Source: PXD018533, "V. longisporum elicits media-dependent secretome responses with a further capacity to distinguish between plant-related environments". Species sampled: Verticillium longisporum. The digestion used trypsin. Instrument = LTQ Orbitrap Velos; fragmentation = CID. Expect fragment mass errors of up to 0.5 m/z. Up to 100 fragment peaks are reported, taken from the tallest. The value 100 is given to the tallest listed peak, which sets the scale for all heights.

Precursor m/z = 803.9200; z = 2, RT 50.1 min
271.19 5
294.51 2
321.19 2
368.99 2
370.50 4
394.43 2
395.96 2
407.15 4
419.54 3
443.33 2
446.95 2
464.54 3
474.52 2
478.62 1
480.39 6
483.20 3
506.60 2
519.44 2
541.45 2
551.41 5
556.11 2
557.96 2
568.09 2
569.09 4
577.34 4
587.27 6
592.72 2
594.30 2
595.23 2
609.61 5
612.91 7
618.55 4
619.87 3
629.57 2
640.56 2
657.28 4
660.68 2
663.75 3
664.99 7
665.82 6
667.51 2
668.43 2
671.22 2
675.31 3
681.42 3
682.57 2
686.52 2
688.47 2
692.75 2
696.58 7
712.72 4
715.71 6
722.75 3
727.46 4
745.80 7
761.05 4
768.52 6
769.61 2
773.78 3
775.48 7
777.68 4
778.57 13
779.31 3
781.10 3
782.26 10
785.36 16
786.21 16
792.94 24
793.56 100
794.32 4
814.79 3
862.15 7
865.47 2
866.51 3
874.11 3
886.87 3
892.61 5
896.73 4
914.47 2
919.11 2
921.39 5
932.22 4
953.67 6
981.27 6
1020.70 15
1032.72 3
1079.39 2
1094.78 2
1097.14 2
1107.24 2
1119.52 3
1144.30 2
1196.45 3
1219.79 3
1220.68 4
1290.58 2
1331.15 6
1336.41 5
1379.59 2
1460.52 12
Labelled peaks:
m/z 609.61: y(5)
m/z 696.58: y(6)
m/z 793.56: y(7)
m/z 892.61: y(8)
m/z 1020.70: y(9)
m/z 1220.68: y(11)
m/z 1460.52: b(14)
m/z 775.48: y(7)-H2O
What it could be:
* DIASTVQVPSN[+0.9840]SLFK, very likely, 90%
Modified residues: deamidation on N11
Monoisotopic mass: 1605.8250 Da
Mass error: +0.3 ppm
Bonds covered: 7 of 14
Observed mass: 1605.825 Da